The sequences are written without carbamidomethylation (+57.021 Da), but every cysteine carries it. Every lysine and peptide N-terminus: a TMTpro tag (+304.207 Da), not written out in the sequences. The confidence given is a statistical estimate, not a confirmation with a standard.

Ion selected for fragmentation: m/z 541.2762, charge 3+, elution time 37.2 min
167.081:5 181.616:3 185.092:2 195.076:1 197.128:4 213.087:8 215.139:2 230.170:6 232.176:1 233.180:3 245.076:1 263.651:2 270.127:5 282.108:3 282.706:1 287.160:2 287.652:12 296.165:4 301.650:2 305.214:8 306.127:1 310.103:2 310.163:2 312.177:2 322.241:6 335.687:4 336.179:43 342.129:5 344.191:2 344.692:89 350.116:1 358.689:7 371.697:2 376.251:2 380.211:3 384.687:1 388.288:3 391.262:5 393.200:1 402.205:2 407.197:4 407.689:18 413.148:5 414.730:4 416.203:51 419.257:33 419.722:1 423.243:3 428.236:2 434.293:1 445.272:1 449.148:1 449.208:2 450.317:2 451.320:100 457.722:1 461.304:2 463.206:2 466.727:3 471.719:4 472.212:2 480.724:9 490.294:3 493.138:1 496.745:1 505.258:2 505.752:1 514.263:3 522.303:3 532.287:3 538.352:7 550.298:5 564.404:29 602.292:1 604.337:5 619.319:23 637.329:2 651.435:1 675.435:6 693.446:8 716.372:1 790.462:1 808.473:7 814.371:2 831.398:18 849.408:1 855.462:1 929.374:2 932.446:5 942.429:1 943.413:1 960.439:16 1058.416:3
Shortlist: {"NMS(+79.97)PDEIK": 0.99}
Chemical formula: C54[13C]14H115N12[15N]4O24PS
Monoisotopic mass: 1620.8080 Da
Precursor mass error: -0.7 ppm
Matched intensity: 42%
Protein's organism: Homo sapiens
Observed mass: 1620.807 Da
Order not fixed by the main ion series: S3-P4
Explained peaks:
y2^2: 282.706
intact tag: 305.214
int(PDE): 342.129
a1: 391.262
b1: 419.257
y1-17: 434.293
y1: 451.320
a2: 522.303
b2-18: 532.287
b2: 550.298
y2: 564.404
y7^2: 602.292
b3-98: 619.319
y3-18: 675.435
y3: 693.446
b4-98: 716.372
y4-18: 790.462
y4: 808.473
b5-98: 831.398
b5: 929.374
b6-98: 960.439
b6: 1058.416

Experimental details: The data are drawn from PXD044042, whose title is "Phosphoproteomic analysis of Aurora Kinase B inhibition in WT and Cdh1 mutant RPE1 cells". The specimen is from Homo sapiens. The sample: strain: RPE1; material: cells; tmt mix: wild type and Cdh1 mutant, barasertib and untreated. Digestion protease: trypsin. Acquisition details: instrument Orbitrap Eclipse, fragmentation HCD.